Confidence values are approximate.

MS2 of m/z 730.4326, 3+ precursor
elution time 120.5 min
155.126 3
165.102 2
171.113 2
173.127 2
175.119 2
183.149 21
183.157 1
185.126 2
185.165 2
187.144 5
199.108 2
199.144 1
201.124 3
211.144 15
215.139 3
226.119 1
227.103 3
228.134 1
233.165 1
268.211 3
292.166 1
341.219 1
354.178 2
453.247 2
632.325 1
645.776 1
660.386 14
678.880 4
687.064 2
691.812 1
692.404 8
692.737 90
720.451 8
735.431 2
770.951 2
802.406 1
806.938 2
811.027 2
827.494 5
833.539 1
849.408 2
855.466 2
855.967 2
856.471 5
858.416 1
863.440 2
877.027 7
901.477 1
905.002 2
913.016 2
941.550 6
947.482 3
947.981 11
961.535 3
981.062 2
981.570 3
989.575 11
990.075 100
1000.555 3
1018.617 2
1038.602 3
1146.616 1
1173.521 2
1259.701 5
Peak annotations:
155.126 → y1
268.211 → y2
720.451 → y6
833.539 → y7
1018.617 → y9
770.951 → y13++
827.494 → y14++
877.027 → y15++
941.550 → y16++
990.075 → y17++
660.386 → y17+++
1038.602 → y18++
692.737 → y18+++
211.144 → b2
678.880 → b12++
961.535 → b17++
981.062 → y17-H2O++
981.570 → y17-NH3++
183.149 → a2
199.108 → internal-PE-CO
226.119 → internal-PQ
227.103 → internal-PE
228.134 → internal-IN
341.219 → internal-QVI
354.178 → internal-PQQ
453.247 → internal-PQQV
Assignment: LPPEVINR(+10.01)IEGQLPQQVIK(+8.01) (confidence 99%)
PTMs: a heavy SILAC label on R8 and a heavy SILAC label on K19; Molecular formula: C86[13C]12H167N21[15N]6O28; Calculated mass: 2188.2699 Da; Precursor error: +2.8 ppm; Intensity explained: 75%; Bond coverage: 11 of 18; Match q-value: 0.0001; Protein's organism: Drosophila melanogaster; Neutral mass: 2188.276 Da

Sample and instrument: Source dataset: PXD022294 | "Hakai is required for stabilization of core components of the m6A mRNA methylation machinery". This one is from Drosophila melanogaster. Sample conditions: strain: S2R+; material: cells; silac mix: Hakai knockdown (heavy) vs lacZ control knockdown (light), forward. The protease here was trypsin. Instrument: Q Exactive Plus; fragmentation: HCD.